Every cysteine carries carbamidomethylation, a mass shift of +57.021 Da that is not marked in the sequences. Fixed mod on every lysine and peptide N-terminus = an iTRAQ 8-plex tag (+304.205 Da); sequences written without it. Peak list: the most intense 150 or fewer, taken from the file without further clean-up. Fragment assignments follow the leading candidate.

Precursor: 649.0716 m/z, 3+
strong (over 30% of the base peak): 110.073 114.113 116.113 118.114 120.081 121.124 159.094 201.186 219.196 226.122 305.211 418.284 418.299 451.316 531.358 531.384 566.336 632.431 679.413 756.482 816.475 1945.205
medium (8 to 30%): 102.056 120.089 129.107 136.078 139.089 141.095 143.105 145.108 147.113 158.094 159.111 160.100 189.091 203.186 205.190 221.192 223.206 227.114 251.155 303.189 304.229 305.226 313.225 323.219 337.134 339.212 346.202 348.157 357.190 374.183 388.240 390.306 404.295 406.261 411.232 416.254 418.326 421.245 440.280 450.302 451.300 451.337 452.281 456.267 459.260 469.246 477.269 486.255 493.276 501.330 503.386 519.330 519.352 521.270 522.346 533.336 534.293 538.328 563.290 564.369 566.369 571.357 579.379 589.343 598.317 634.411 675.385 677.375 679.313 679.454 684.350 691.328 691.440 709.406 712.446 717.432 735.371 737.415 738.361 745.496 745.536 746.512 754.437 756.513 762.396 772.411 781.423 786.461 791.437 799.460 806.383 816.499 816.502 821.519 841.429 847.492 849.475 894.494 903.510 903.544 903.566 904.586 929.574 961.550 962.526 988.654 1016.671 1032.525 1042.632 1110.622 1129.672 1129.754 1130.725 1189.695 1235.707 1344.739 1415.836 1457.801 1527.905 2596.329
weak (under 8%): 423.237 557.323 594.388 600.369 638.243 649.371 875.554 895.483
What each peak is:
114.113  reporter
451.316  y1
118.114  reporter
531.384  b2
116.113  reporter
418.299  b1
110.073  immonium H
1945.205  precursor
756.482  b4
305.211  intact tag
566.336  y2
816.499  y4
929.574  y5
503.386  a2
390.306  a1
799.460  y4-NH3
903.566  b5
1129.754  b7
1527.905  y10
Best match: LLPQFLLHLDK (0.99)
Chemical formula: C79[13C]14H153N21[15N]2O21 | Monoisotopic mass: 1944.2022 Da | Bonds covered: 8 of 10 | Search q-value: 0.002 | Observed mass: 1944.193 Da

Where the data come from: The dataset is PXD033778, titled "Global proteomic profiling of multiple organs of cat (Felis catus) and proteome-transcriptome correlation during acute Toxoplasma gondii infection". organism=Felis catus. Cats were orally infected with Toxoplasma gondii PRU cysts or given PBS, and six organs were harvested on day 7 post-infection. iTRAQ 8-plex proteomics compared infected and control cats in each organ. Recorded for this sample: time: 7 days post-infection. Proteolysis: trypsin. The instrument was TripleTOF 5600.